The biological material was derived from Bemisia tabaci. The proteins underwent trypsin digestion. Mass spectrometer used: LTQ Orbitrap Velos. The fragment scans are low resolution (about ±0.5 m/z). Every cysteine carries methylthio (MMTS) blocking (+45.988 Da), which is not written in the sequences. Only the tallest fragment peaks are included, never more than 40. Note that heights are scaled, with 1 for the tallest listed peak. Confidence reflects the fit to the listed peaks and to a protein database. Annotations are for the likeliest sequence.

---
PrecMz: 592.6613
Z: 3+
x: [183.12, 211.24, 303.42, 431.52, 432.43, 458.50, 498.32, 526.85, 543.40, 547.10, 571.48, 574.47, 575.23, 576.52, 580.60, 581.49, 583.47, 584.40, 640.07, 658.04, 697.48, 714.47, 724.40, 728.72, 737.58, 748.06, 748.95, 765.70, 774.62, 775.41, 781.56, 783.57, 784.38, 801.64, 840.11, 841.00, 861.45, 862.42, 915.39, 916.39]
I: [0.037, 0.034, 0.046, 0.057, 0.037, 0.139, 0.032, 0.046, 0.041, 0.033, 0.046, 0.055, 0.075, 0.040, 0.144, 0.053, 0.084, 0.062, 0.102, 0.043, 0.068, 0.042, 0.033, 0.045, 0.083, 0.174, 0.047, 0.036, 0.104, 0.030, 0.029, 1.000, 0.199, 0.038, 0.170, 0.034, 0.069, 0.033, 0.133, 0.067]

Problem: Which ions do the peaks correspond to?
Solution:
y8: 915.39
y8++: 458.50
y9++ +H: 526.85
y10++ +L: 583.47
y11++ +L: 640.07
y12++ +D: 697.48
y13++ +T: 748.06
y14++ +A: 783.57
y15++ +L: 840.11
b2 +PL: 211.24
b5 +ATD: 498.32
b7 +LL: 724.40
b8 +H: 861.45
b8++: 431.52
b14++: 737.58
y14-H2O++: 774.62
a2: 183.12
b8 isotope: 862.42
y8 isotope: 916.39

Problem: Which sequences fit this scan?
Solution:
  PLATDLLHPSLADEKR (99%)

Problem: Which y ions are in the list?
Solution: y8, y9, y10, y11, y12, y13, y14 and y15.